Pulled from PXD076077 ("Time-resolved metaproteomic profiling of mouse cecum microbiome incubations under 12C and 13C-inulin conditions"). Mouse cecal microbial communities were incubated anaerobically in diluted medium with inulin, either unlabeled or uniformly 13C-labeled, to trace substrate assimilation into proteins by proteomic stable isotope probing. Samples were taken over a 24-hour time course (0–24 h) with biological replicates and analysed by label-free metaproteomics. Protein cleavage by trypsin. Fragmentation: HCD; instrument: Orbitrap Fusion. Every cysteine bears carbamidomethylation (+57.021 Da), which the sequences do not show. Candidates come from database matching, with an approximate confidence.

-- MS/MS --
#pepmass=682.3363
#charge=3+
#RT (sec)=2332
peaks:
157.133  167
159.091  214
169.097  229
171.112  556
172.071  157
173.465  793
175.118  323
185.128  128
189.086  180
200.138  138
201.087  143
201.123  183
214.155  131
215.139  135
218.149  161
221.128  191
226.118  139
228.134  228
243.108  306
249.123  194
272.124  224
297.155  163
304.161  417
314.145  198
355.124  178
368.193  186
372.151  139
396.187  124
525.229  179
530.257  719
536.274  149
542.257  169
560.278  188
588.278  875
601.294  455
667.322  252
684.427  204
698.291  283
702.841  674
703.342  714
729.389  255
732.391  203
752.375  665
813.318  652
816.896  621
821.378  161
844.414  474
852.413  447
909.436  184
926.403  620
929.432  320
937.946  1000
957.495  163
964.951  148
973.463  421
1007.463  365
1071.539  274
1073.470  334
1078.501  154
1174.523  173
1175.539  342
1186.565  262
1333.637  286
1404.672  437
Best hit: VAGNAEVAFDNIDKAPEER, high, 99%
Calculated mass: 2043.9861 Da | Error: +0.5 ppm | Cleavages seen: 17 of 18 | Order not fixed by the main ion series: P16-E17
What each peak is:
937.946: y17(2+)
530.257: y4
703.342: y12(2+) 13C
702.841: y12(2+)
752.375: y13(2+)
816.896: y14(2+)
171.112: b2
844.414: y7
601.294: y5
852.413: y15(2+)
1404.672: y12
973.463: y18(2+)
304.161: y2
175.118: y1
929.432: y17-NH3(2+)
243.108: int AGN
1333.637: y11
1071.539: y9
1186.565: y10
729.389: y6
667.322: y11(2+)
169.097: int AP
228.134: b3
314.145: int AGNA
909.436: y16(2+)
525.229: b6-NH3
542.257: b6
957.495: y8
172.071: int GN
536.274: y9(2+)
964.951: y18-NH3(2+)
201.087: int AE
372.151: int GNAE
200.138: a3
396.187: b5-NH3